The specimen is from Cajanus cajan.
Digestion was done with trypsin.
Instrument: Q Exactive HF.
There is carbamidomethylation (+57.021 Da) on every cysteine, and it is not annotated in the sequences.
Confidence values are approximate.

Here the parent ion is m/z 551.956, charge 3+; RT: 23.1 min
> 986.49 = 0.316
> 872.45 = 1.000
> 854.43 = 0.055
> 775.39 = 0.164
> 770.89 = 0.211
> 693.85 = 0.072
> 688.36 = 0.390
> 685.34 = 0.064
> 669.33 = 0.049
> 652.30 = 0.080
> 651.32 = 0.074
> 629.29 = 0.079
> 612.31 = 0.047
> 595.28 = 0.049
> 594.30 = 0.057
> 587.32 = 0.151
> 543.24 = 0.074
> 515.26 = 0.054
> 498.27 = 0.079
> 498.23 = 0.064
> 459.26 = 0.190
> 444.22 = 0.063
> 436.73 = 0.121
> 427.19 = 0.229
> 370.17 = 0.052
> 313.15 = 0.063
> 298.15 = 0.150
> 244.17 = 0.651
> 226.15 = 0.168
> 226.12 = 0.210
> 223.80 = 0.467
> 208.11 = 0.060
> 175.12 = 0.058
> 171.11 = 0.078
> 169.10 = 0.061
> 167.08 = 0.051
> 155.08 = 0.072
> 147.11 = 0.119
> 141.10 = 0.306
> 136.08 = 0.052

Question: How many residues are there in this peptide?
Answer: A total of 16 residues.

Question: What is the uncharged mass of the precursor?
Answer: Neutral mass = 3 × (m/z − 1.00728) = 1652.846 Da.

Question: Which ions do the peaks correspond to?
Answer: 141.10 int. PA-CO; 147.11 y1; 155.08 int. GP; 169.10 int. PA; 171.11 b2; 226.12 int. QP; 226.15 y2-H2O; 244.17 y2; 313.15 int. SQP; 370.17 int. PASN; 436.73 y8^2+; 444.22 int. SNKN; 459.26 y4; 498.27 int. PASNK; 587.32 y5; 612.31 int. PASNKN; 629.29 int. PSTQSQ; 685.34 y13-NH3^2+; 688.36 y6; 693.85 y13^2+; 770.89 y15^2+; 775.39 y7; 854.43 y8-H2O; 872.45 y8; 986.49 y9

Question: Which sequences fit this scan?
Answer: IGPASNKNPSTQSQPK (prob. 0.99)